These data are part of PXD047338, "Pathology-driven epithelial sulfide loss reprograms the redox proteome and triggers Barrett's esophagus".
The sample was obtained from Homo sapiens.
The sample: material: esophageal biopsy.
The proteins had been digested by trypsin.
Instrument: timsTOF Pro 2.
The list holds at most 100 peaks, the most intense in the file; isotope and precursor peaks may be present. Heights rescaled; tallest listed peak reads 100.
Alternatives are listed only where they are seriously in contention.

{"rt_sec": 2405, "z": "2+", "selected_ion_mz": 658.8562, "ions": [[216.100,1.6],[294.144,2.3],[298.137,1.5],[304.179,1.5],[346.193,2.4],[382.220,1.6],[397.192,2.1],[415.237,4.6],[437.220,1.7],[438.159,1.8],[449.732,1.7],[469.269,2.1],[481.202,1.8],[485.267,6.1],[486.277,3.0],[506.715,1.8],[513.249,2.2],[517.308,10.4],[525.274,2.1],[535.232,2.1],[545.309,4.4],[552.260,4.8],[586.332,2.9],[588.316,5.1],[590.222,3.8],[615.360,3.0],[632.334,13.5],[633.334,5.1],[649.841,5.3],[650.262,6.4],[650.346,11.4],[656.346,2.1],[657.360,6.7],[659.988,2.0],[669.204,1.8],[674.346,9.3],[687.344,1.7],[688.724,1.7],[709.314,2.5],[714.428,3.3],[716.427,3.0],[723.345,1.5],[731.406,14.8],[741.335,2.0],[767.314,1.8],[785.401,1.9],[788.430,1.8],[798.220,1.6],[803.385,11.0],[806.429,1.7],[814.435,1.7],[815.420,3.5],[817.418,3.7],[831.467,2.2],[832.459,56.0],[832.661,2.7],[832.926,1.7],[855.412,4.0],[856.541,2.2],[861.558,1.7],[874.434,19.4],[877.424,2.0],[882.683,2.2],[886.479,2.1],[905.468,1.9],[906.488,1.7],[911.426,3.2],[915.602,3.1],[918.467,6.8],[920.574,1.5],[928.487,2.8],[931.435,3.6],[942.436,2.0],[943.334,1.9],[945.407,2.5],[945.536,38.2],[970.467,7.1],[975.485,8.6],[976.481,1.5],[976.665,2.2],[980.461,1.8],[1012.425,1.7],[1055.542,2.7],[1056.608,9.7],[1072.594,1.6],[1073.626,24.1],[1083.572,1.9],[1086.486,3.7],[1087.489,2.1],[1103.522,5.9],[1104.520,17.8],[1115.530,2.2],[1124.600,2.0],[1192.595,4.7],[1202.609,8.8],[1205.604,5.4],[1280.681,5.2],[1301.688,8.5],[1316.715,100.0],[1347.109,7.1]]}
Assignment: NEKLTVDSAIAR
Probability correct: 0.99
Other contenders: none
Calculated monoisotopic mass: 1315.7096 Da; Intensity explained: 49%; Backbone bonds with an ion: 6 of 11; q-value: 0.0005; Measured neutral mass: 1315.698 Da; Stretches of unproven order: N1-E2, S8-R12
Fragment ions:
517.31: y5
632.33: y6
731.41: y7
832.46: y8
945.54: y9
1073.63: y10
485.27: b4
814.44: y8-H2O
815.42: y8-NH3
1056.61: y10-NH3
1124.60: b11-H2O
216.10: a2
650.35: prec-NH3^2+
1316.72: prec
633.33: y6 iso1